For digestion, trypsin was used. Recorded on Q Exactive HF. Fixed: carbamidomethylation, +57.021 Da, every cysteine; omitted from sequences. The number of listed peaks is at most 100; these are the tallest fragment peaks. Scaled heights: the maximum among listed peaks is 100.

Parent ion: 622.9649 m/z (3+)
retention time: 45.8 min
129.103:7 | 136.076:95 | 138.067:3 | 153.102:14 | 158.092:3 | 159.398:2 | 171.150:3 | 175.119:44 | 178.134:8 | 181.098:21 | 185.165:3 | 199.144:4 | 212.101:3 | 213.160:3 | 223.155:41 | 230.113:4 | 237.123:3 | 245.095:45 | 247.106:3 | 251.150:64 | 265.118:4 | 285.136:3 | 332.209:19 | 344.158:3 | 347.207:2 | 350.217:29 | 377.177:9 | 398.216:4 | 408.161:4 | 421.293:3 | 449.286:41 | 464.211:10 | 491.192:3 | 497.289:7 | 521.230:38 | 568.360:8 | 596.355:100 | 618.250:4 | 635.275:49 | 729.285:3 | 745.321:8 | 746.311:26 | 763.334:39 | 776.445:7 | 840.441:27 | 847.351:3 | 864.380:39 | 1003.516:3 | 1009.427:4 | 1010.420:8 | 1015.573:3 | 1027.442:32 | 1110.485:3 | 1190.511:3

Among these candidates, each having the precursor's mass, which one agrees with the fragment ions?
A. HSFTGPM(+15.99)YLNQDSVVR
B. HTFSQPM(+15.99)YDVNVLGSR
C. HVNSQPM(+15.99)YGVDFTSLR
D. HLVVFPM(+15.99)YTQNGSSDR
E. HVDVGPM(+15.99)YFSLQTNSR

HLVVFPM(+15.99)YTQNGSSDR, option D. Matches (b and y ions) = 1 for A, 1 for B, 1 for C, 15 for D and 1 for E.

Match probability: 0.99
Annotated peaks:
175.12	y_1
377.18	y_3
464.21	y_4
521.23	y_5
635.28	y_6
763.33	y_7
864.38	y_8
1027.44	y_9
251.15	b_2
350.22	b_3
449.29	b_4
596.36	b_5
347.21	b_6++
840.44	b_7
1003.52	b_8
158.09	y_1-NH3
618.25	y_6-NH3
745.32	y_7-H2O
746.31	y_7-NH3
847.35	y_8-NH3
1009.43	y_9-H2O
1010.42	y_9-NH3
1110.49	y_10-CH4SO
332.21	b_3-H2O
776.45	b_7-CH4SO
223.16	a_2
421.29	a_4
568.36	a_5
171.15	int(VV-CO)
185.17	int(LV-CO)
199.14	int(VV)
212.10	int(TQ-H2O)
213.16	int(LV)
230.11	int(TQ)
237.12	int(YT-CO)
245.10	int(PM(+15.99))
247.11	int(YT-H2O)
265.12	int(YT)
344.16	int(TQN)
408.16	int(PM(+15.99)Y)
136.08	immonium Y